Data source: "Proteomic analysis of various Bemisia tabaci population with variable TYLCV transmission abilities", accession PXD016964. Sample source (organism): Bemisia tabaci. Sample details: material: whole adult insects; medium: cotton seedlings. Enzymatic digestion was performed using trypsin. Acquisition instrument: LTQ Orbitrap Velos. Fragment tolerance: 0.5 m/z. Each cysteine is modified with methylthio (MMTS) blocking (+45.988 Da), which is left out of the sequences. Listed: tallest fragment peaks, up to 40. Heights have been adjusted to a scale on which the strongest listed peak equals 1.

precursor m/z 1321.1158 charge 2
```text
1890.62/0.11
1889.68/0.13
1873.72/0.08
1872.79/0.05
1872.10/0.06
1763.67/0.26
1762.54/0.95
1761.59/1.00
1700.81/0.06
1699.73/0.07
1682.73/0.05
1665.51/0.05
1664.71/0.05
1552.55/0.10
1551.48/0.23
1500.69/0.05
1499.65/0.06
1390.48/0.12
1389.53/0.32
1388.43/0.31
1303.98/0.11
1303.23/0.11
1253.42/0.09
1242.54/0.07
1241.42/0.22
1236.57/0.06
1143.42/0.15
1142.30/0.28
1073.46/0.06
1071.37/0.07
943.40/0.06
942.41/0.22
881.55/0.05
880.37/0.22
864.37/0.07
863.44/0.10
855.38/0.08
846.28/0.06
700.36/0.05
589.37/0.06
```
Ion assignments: b5 589.37, y7 855.38, b7-NH3 863.44, b7-NH3 M+1 864.37, b7 880.37, b7 M+1 881.55, y8 942.41, y8 M+1 943.40, y9 1071.37, b9-NH3 1073.46, y10 1142.30, y10 M+1 1143.42, b10-NH3 1236.57, y11 1241.42, y11 M+1 1242.54, b10 1253.42, y12 1388.43, y12 M+1 1389.53, b12 1499.65, b12 M+1 1500.69, y13 1551.48, y14 1664.71, y14 M+1 1665.51, b14-NH3 1682.73, b14 1699.73, b14 M+1 1700.81, y15 1761.59, y15 M+1 1762.54, y16-NH3 1872.79, y16 1889.68, y16 M+1 1890.62
Leading candidate: YPITNYQPLYFVAESFEDSTEK
Confidence: confident, 99%
PTMs: none; Explained intensity: 85%; Bonds covered: 11 of 21; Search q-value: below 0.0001